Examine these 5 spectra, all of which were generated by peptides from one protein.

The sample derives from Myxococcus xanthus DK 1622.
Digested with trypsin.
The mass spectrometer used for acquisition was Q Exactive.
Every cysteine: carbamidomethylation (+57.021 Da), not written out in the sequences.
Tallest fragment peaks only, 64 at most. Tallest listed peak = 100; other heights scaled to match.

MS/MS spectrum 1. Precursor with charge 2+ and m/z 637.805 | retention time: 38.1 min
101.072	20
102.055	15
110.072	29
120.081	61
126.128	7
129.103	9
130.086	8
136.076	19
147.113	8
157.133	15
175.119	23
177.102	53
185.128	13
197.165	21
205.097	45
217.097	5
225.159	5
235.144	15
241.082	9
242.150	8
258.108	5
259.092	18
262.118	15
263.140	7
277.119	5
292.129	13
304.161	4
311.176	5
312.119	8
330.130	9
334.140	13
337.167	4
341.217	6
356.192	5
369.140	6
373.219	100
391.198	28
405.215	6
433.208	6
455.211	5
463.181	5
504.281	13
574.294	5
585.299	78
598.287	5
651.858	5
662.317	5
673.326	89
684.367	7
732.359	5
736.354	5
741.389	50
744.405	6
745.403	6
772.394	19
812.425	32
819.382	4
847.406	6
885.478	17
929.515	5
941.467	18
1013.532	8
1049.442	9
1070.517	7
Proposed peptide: GFEEAGVPDPTR (0.99)
Identified fragments:
102.055	immonium E
120.081	immonium F
175.119	y1
177.102	a2
205.097	b2
241.082	internal-EE-H2O
258.108	internal-EAG
259.092	internal-EE
277.119	internal-FE
312.119	internal-EEA-H2O
330.130	internal-EEA
334.140	b3
356.192	y3-NH3
373.219	y3
463.181	b4
585.299	y5
684.367	y6
741.389	y7
812.425	y8
941.467	y9
1070.517	y10
Likely co-fragmented peptide: VYQLVPGESQR/2 at m/z 638.34, with b2 263.140, b3 391.198, b4 504.281, y6 673.326, y7 772.394, y8 885.478, y9 1013.532

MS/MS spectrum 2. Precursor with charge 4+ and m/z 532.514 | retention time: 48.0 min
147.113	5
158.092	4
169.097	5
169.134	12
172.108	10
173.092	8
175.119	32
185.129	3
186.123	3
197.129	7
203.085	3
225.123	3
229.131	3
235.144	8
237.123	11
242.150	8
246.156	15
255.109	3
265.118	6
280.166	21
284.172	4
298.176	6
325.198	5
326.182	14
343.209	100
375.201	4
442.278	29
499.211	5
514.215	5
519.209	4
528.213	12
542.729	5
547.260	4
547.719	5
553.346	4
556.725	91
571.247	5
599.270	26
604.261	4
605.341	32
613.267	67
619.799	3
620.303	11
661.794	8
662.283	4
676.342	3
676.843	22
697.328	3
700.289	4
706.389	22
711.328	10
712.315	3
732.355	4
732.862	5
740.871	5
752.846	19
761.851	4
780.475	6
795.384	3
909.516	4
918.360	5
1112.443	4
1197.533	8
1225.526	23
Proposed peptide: DRPSDEMSHGIPVTYVPAR (0.99)
Identified fragments:
158.092	y1-NH3
169.097	internal-PA
169.134	internal-PV-CO
172.108	y3^2+
175.119	y1
197.129	internal-PV
229.131	y2-NH3
237.123	internal-TY-CO
246.156	y2
255.109	b2-NH3
265.118	internal-TY
280.166	internal-PVT-H2O
298.176	internal-PVT
325.198	y3-H2O
326.182	y3-NH3
343.209	y3
442.278	y4
519.209	b9-H2O^2+
528.213	b9^2+
547.719	b10-H2O^2+
556.725	b10^2+
571.247	b5
604.261	b11-H2O^2+
605.341	y5
613.267	b11^2+
661.794	b12^2+
700.289	b6
706.389	y6
711.328	b13^2+
752.846	b14-H2O^2+
761.851	b14^2+
918.360	b8
1112.443	b10
1197.533	a11
1225.526	b11

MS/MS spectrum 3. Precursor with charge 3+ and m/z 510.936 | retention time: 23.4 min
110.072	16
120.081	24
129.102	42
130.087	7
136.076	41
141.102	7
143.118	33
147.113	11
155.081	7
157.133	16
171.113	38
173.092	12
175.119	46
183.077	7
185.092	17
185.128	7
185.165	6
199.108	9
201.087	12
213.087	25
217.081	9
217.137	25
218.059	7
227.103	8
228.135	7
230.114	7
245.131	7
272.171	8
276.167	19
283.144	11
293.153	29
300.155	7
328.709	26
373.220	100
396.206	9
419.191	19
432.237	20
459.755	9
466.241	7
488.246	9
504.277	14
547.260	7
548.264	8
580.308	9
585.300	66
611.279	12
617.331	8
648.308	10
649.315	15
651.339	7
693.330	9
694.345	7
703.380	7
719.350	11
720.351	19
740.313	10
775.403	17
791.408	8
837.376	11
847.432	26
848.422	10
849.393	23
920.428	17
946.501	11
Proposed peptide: KKGFEEAGVPDPTR (0.99)
Identified fragments:
120.081	immonium F
129.102	b2^2+
175.119	y1
228.135	internal-AGV
276.167	y2
293.153	y5^2+
373.220	y3
488.246	y4
585.300	y5
847.432	b8
946.501	b9

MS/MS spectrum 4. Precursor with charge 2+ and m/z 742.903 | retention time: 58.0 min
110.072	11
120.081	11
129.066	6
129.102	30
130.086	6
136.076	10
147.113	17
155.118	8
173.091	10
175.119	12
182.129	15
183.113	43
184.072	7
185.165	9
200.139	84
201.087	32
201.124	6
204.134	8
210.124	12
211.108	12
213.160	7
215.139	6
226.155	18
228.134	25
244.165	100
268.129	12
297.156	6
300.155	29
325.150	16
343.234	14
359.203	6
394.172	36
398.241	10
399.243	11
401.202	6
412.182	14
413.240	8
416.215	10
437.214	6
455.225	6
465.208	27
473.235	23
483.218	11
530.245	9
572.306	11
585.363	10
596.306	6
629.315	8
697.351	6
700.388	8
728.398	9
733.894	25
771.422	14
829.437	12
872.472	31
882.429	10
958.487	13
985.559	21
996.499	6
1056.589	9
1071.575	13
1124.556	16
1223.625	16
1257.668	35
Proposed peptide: QVGGSALTADIEVPK (0.99)
Identified fragments:
129.102	y1-H2O
130.086	y1-NH3
147.113	y1
173.091	internal-TA
200.139	a2
210.124	b2-H2O
211.108	b2-NH3
215.139	internal-LT
226.155	y2-H2O
228.134	b2
244.165	y2
268.129	b3-NH3
300.155	internal-ADI
325.150	b4-NH3
343.234	y3
401.202	internal-LTAD
412.182	b5-NH3
483.218	b6-NH3
585.363	y5
596.306	b7-NH3
697.351	b8-NH3
700.388	y6
733.894	parent-H2O^2+
771.422	y7
872.472	y8
882.429	b10-H2O
985.559	y9
996.499	b11-NH3
1056.589	y10
1124.556	b12-H2O
1223.625	b13-H2O
1257.668	y13

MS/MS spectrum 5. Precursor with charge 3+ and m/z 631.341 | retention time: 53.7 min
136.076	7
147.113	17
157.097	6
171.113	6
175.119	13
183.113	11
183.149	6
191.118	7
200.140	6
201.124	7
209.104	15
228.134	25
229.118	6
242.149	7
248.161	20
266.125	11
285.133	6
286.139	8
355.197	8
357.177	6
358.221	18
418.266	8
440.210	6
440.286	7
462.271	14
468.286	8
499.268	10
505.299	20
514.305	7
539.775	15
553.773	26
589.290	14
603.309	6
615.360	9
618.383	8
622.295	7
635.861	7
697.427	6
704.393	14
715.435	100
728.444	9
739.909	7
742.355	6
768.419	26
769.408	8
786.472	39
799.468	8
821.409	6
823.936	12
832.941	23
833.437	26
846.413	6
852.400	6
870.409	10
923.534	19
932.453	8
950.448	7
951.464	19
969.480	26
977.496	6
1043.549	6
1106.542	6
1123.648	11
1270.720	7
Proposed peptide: AGVEGAHFTVHAPLSGLTK (0.99)
Identified fragments:
147.113	y1
157.097	internal-GV
171.113	internal-GL
200.140	a3
201.124	y4-NH3^2+
209.104	internal-AH
228.134	b3
229.118	internal-VE
248.161	y2
266.125	internal-GAH
285.133	internal-HF
286.139	internal-GVE
355.197	internal-PLSG
357.177	b4
358.221	y7^2+
418.266	y4
462.271	y9^2+
468.286	internal-PLSGL
505.299	y5
553.773	b11^2+
589.290	b12^2+
618.383	y6
622.295	b7
635.861	y12^2+
697.427	y7-H2O
704.393	y13^2+
715.435	y7
739.909	y14^2+
768.419	y15^2+
786.472	y8
823.936	y16-H2O^2+
832.941	y16^2+
833.437	y16^2+ isotope
852.400	b9-H2O
870.409	b9
923.534	y9
951.464	b10-H2O
969.480	b10
1106.542	b11
1123.648	y11
1270.720	y12

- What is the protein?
  7-cyano-7-deazaguanine synthase (queC, Q1CYI2).

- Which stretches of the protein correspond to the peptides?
  QVGGSALTADIEVPK (68-82), DRPSDEMSHGIPVTYVPAR (83-101), AGVEGAHFTVHAPLSGLTK (154-172), KKGFEEAGVPDPTR (212-225), GFEEAGVPDPTR (214-225).

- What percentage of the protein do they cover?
  Coverage: 67 of 230 residues, 29%.